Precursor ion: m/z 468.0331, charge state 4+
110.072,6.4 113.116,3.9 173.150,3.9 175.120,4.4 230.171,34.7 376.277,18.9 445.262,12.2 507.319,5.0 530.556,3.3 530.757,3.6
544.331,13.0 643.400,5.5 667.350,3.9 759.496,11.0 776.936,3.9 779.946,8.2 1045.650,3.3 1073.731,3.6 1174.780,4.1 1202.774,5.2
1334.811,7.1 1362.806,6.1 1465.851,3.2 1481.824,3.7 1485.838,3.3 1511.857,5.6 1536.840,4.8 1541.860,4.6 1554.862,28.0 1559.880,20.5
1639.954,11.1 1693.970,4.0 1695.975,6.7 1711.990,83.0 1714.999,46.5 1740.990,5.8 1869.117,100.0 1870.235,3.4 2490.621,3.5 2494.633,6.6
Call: [TMT6plex]-K[TMT6plex]K[TMT6plex]EEC[Carbamidomethyl]MK[TMT6plex]
Certainty: very likely
Alternative assignments: -
Monoisotopic mass: 1868.1035 Da
Precursor error: -0.1 ppm
Share of listed intensity explained: 37%
Backbone bonds with an ion: 4 of 6
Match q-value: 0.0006
Protein match: Structural maintenance of chromosomes protein 3 (SMC3, Q9UQE7)
Precursor neutral mass: 1868.103 Da
Matched peaks:
- 1869.12: prec
- 230.17: cleaved tag
- 376.28: y1
- 1334.81: a5
- 1362.81: b5
- 1202.77: b4
- 507.32: y2
- 1174.78: a4
- 667.35: y3
- 1073.73: b3

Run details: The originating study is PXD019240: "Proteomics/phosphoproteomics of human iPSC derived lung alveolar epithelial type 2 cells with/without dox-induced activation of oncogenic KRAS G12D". The sample was obtained from Homo sapiens. Protease used: trypsin. Data acquired on Q Exactive HF-X. Fragments with a clear isotope pattern were recalculated as singly charged ions.